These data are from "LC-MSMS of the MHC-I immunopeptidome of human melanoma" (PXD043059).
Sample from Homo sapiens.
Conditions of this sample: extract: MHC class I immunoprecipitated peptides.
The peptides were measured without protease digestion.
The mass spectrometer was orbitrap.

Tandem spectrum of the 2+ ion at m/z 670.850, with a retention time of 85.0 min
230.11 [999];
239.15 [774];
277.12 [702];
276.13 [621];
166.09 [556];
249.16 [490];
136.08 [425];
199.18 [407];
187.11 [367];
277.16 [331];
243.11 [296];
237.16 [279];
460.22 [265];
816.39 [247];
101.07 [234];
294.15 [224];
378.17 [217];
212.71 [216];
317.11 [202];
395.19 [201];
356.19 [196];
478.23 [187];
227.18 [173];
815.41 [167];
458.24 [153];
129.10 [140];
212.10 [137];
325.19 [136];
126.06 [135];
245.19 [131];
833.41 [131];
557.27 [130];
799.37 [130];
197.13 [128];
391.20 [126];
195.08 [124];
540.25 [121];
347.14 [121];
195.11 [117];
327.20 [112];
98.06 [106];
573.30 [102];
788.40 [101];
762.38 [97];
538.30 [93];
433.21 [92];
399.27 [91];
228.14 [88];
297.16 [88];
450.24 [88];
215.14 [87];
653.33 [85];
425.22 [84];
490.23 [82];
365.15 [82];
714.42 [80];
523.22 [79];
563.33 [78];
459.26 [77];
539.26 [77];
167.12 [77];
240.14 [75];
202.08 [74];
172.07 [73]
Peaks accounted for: y1 (166.09); y2 (294.15); y3 (395.19); b2 (277.16); b3 (391.20); b4 (478.23); b7 (762.38); b8 (833.41); y2-H2O (276.13); y2-NH3 (277.12); y3-NH3 (378.17); b4-H2O (460.22); b5-H2O (573.30); b8-H2O (815.41); b8-NH3 (816.39); a2 (249.16); a4 (450.24); int(NGA) (243.11); int(YNS-H2O) (347.14); int(INGA) (356.19); int(YNS) (365.15); imm. Q (101.07); imm. Y (136.08)
Sequence: IYNSINGAITQF, 0.99
Molecular formula: C61H93N15O19
Monoisotopic mass: 1339.6772 Da
Cleavages seen: 8 of 11
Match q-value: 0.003
From protein: Zinc finger protein RFP (TRIM27, P14373)
Organism: Homo sapiens
Order not fixed by the main ion series: I1-Y2, I5-G7